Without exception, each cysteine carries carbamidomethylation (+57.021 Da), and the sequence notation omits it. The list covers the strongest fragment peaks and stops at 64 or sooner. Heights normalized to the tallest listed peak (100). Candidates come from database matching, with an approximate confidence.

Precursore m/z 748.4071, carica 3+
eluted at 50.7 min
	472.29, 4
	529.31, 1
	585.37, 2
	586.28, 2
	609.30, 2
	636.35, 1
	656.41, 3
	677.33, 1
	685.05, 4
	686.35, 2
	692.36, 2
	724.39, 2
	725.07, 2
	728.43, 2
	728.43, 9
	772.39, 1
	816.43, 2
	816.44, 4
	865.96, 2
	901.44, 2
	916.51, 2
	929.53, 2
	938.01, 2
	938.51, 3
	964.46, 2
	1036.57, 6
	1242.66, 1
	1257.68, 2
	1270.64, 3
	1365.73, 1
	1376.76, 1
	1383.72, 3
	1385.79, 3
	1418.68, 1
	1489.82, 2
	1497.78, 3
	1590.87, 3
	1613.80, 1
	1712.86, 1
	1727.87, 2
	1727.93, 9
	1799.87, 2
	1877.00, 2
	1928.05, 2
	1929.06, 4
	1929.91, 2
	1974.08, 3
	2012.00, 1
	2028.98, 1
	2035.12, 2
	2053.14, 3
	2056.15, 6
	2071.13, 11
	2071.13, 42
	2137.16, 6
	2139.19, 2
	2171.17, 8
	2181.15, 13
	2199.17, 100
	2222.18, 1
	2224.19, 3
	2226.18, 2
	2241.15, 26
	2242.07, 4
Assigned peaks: y6+ = 728.43, y8+ = 916.51, y11+ = 1257.68, y12+ = 1385.79, y15+ = 1727.93, y16++ = 938.01, y17+ = 1974.08, y18+ = 2071.13, b14-H2O+ = 1497.78, y16++ iso1 = 938.51
Proposed peptides:
- ATPVFENVKPMLSTPLEITR, 90%
Mods: none
Chemical formula: C101H167N25O30S
Calculated mass: 2242.2031 Da
Precursor mass error: -1.6 ppm
Share of listed intensity explained: 11%
Residues the ladder does not order: A1-T2, E6-V8, P10-L12, S13-T14, P15-R20

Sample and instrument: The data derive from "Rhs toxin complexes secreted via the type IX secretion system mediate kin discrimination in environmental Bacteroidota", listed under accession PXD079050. The sample was sourced from Chryseobacterium nematophagum. The protein sample was treated with trypsin for digestion. Tandem mass spectra were obtained on timsTOF HT.